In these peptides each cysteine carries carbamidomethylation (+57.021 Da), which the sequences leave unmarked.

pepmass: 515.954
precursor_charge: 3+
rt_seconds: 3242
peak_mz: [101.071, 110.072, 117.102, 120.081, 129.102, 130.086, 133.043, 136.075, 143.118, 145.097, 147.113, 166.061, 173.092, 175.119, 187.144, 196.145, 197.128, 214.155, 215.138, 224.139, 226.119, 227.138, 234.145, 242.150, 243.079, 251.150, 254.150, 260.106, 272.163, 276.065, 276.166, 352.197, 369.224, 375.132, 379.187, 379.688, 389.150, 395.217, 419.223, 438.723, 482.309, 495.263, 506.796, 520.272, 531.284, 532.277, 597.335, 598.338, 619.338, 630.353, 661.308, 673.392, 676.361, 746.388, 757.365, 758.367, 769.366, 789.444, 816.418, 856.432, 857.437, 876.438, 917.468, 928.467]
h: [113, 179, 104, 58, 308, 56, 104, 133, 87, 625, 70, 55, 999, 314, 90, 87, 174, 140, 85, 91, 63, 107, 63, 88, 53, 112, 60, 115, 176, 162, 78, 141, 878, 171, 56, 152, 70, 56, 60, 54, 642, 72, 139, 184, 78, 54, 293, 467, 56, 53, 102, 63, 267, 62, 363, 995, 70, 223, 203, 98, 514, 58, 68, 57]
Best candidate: LHVLLSHNNIETR
Confidence in the match: 0.90
Modified residues: none | Calculated monoisotopic mass: 1544.8423 Da | Matched intensity: 6% | Cleavages seen: 4 of 12
Explained peaks: immonium H at 110.072; y1 at 175.119; b2 at 251.150; y2 at 276.166; y6 at 746.388
Likely also present: TAVCDIPPR, 2+, precursor 514.76. Ions: b2 at 173.092; y3 at 369.224; y4 at 482.309; y5 at 597.335; y6 at 757.365; y7 at 856.432

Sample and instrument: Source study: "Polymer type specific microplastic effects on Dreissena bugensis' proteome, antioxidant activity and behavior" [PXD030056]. In terms of species, the sample is from Dreissena rostriformis bugensis. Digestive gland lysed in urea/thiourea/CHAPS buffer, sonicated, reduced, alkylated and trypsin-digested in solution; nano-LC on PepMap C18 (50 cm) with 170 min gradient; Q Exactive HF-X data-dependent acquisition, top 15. Sample details: material: digestive gland. Peptides were produced with trypsin as the protease. Run on Q Exactive HF-X.